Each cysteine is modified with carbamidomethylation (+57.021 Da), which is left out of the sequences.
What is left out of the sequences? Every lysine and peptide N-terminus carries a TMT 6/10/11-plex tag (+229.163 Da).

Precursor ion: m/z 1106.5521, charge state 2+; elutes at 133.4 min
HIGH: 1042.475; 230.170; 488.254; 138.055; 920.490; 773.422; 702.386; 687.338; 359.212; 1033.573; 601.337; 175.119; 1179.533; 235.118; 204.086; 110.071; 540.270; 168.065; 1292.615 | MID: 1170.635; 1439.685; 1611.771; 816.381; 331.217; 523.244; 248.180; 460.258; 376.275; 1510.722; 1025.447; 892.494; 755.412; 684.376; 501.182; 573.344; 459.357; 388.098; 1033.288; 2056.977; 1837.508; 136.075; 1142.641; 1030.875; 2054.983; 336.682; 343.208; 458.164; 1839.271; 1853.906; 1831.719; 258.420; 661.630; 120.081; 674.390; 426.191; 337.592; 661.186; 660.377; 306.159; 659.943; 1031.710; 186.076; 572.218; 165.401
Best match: EELTAFLHPEEFPHMR
Match probability: 99%
PTMs: only the fixed ones; Chemical formula: C98[13C]4H151N24[15N]O28S; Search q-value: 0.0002; Taxon: Mus musculus; Observed mass: 2211.090 Da; Order not shown by the fragments: P9-E10, P13-H14
Peak annotations: 110.071 (imm. H), 120.081 (imm. F), 175.119 (y1), 230.170 (cleaved tag), 235.118 (internal HP), 306.159 (y2), 331.217 (a1), 359.212 (b1), 426.191 (y3-NH3), 460.258 (a2), 488.254 (b2), 523.244 (y4-NH3), 540.270 (y4), 573.344 (a3), 601.337 (b3), 674.390 (a4), 684.376 (b4-H2O), 687.338 (y5), 702.386 (b4), 755.412 (b5-H2O), 773.422 (b5), 816.381 (y6), 892.494 (a6), 920.490 (b6), 1025.447 (y8-NH3), 1033.573 (b7), 1042.475 (y8), 1142.641 (a8), 1170.635 (b8), 1179.533 (y9), 1292.615 (y10), 1439.685 (y11), 1510.722 (y12), 1611.771 (y13), 1853.906 (y15)

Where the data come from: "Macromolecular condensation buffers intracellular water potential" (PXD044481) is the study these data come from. Species: Mus musculus. Enzymatic digestion was performed using trypsin. Peptides were fragmented with HCD and the spectra were recorded on Q Exactive.